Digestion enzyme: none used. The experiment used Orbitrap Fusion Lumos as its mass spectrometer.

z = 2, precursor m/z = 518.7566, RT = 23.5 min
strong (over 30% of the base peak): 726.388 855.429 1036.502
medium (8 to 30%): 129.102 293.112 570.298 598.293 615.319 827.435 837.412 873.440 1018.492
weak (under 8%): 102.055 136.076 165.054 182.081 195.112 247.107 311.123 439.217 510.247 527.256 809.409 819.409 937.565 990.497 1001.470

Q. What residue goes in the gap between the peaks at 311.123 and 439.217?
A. Measured gap 128.094 versus residue mass 128.095: a match to lysine (K).

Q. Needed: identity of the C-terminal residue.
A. Y, tyrosine.

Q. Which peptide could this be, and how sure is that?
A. GPRESAKEY - near certain, 99%

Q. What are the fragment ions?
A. [(182.081, "y1 +Y"), (311.123, "y2 +E"), (439.217, "y3 +K"), (527.256, "b5"), (598.293, "b6 +A"), (726.388, "b7 +K"), (855.429, "b8 +E"), (293.112, "y2-H2O"), (837.412, "b8-H2O"), (570.298, "a6"), (827.435, "a8"), (1036.502, "precursor"), (102.055, "Imm-E"), (136.076, "Imm-Y")]

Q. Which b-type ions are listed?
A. b5, b6, b7 and b8.

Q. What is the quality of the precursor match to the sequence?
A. Computed m/z 518.7565, giving +0.1 ppm error.

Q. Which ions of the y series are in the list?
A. y1, y2 and y3.

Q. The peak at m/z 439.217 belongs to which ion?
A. mz=439.217; ion=y3; description=the last 3 residues (KEY), charge 1+